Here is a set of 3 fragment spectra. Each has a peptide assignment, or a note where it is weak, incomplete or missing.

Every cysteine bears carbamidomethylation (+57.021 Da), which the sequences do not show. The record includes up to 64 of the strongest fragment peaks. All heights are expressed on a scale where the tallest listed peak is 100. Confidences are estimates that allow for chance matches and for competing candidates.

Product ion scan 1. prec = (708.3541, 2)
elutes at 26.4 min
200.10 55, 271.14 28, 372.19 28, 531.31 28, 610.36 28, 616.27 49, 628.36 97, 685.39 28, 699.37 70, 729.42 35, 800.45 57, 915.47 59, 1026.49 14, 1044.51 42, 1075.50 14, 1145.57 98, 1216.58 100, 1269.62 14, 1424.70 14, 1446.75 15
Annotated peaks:
mz,ion
200.10,b2
271.14,b3
610.36,b7-H2O
628.36,b7
699.37,prec-H2O²⁺
915.47,b9
1026.49,b10-NH3
1145.57,y10
1216.58,y11
1269.62,b12
Shortlist: {"KAAGQGDMRQEPK": "medium, 70%", "KDWAWINNGPSK": "very low, 15%", "none of these": "very low, 15%"}
Observed mass: 1414.694 Da

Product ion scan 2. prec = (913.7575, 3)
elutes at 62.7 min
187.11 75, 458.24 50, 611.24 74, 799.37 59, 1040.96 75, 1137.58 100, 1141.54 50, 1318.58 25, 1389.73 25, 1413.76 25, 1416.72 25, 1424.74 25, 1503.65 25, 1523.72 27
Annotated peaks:
mz,ion
187.11,a2
458.24,b4
611.24,y5
799.37,y7
1040.96,y17-H2O²⁺ or y17-NH3²⁺
1137.58,y10
1141.54,y19²⁺
1523.72,y13
Shortlist: {"DVNEAIQWMEEKEPQLTSEDYGK": "fairly high, 90%"}
Observed mass: 2738.251 Da

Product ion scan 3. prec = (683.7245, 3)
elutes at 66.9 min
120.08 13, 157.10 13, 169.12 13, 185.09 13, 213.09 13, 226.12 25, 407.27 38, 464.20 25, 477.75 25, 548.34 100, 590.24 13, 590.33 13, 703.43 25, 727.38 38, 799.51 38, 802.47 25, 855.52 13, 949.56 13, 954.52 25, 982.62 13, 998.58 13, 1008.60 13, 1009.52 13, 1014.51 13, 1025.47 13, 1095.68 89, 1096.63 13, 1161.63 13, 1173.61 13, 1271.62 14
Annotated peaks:
mz,ion
477.75,y10²⁺ or b9²⁺
548.34,b11²⁺
954.52,y10
1008.60,y11-NH3
1025.47,y11
1095.68,b11
Shortlist: {"KKPSDTAKPAAPGGGRAAQLK": "low, 60%", "none of these": "low, 40%"}
Observed mass: 2048.152 Da

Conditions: Proteins were proteolysed with trypsin. Low-resolution MS/MS; allow 0.5 m/z on fragment masses.